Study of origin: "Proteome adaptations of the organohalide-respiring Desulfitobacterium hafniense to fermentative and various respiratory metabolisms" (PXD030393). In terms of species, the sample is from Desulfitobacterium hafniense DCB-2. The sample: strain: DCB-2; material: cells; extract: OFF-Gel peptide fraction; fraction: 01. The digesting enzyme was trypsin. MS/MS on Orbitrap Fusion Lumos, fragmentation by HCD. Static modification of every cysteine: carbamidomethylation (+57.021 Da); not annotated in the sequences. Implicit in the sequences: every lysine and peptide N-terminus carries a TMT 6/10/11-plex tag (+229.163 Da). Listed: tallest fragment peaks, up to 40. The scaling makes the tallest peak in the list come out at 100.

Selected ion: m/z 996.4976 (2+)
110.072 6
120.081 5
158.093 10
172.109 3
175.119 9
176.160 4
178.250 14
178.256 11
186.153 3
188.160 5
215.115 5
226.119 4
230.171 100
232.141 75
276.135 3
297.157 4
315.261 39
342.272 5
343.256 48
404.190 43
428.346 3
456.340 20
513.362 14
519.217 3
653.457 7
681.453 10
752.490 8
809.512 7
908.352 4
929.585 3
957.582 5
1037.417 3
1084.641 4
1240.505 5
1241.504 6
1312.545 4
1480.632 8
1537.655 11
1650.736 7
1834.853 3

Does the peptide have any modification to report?
No modification to report.

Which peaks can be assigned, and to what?
120.081 [imm F]; 158.093 [y(1)-NH3]; 175.119 [y(1)]; 215.115 [y(2)-NH3]; 226.119 [int. GPA]; 230.171 [whole tag]; 232.141 [y(2)]; 276.135 [int. FQ]; 297.157 [int. GPAA]; 315.261 [a(1)]; 343.256 [b(1)]; 404.190 [y(4)]; 428.346 [a(2)]; 456.340 [b(2)]; 513.362 [b(3)]; 519.217 [y(5)]; 653.457 [a(5)]; 681.453 [b(5)]; 752.490 [b(6)]; 809.512 [b(7)]; 908.352 [y(9)]; 1084.641 [b(9)]; 1240.505 [y(12)]; 1241.504 [y(12) isotope]

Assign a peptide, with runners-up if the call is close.
1. ILGPAAGFQACGTDGDGR (confidence 99%)

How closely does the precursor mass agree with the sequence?
Taking 996.4940 as the calculated m/z, the error equals +3.7 ppm.

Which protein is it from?
Coenzyme A biosynthesis bifunctional protein CoaBC (coaBC, B8FSC0), residues 147 to 164.

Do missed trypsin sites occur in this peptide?
None present.

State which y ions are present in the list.
y1, y2, y4, y5, y9 and y12.